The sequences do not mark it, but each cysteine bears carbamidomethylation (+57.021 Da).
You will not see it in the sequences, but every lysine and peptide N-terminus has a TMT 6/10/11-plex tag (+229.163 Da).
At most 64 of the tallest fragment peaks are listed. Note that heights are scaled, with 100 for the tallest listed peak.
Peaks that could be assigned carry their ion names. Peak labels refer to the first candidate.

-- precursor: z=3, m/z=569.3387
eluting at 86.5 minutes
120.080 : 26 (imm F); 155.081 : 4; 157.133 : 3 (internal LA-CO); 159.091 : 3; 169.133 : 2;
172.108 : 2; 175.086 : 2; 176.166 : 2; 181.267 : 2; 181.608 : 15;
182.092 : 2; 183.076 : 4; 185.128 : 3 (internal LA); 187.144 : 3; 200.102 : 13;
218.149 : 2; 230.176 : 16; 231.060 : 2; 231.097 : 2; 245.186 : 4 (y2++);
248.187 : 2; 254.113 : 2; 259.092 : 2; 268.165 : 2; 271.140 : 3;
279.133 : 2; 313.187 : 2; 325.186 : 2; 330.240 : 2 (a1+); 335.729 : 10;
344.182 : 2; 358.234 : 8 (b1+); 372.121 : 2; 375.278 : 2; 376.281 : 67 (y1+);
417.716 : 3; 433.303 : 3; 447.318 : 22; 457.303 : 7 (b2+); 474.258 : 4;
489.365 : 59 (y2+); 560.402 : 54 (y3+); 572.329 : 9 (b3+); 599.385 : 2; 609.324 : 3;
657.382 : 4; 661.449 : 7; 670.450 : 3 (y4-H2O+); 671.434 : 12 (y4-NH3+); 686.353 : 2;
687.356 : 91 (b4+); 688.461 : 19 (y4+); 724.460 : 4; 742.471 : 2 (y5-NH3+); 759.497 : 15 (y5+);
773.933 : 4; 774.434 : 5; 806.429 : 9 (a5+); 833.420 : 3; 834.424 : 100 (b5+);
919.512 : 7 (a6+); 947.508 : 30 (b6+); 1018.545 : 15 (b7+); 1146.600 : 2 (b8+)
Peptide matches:
- QVDDFLAQALK | 0.99
Molecular formula: C72[13C]8H130N16[15N]2O22 | Monoisotopic mass: 1704.9816 Da | Matched intensity: 76% | Cleavages seen: 10 of 10 | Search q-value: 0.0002 | Neutral mass: 1704.994 Da

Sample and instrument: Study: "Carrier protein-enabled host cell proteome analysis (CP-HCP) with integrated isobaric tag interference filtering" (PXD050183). Species: Escherichia coli. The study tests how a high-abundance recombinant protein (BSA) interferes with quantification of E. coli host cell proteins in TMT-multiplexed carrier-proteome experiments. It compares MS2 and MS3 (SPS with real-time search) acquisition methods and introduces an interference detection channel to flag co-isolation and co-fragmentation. The sample: strain: DH5-alpha; material: cell lysate digest; medium: LB broth. Digestion: trypsin. How were the spectra acquired? On Orbitrap Fusion, using HCD.